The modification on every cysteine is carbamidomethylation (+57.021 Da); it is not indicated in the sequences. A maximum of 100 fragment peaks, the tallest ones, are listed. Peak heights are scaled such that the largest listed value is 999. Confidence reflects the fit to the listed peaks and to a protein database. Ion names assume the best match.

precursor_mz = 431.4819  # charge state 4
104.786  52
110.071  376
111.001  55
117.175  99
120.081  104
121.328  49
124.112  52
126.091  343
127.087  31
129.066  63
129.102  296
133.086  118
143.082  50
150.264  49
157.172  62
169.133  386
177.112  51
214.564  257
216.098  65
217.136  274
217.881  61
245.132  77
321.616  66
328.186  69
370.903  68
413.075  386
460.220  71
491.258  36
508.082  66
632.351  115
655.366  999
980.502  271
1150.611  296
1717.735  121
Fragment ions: 110.071 = imm. H; 120.081 = imm. F; 126.091 = imm. K(ac)-NH3; 216.098 = int(TN); 217.136 = a2; 245.132 = b2; 328.186 = y5^2+; 460.220 = b4; 632.351 = y10^2+; 655.366 = y5; 980.502 = y8; 1150.611 = y9
Peptide: LMTNLK(ac)STHPHFVR [0.90]
Elemental formula: C77H123N23O20S
Explained intensity: 55%
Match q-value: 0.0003
Source protein: Myosin-4 (Myh4, Q5SX39)
Location: 662-675
Taxon: Mus musculus
Measured neutral mass: 1721.898 Da
Stretches of unproven order: L1-M2, T3-N4, S7-H9, P10-R14

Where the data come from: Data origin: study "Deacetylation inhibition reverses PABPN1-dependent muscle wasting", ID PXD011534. Material from Mus musculus was analysed. Sample details: genotype: PABPN1 knockdown (shRNA); extract: acetyl-lysine peptide enrichment. The digestion used trypsin. These spectra were measured on Q Exactive.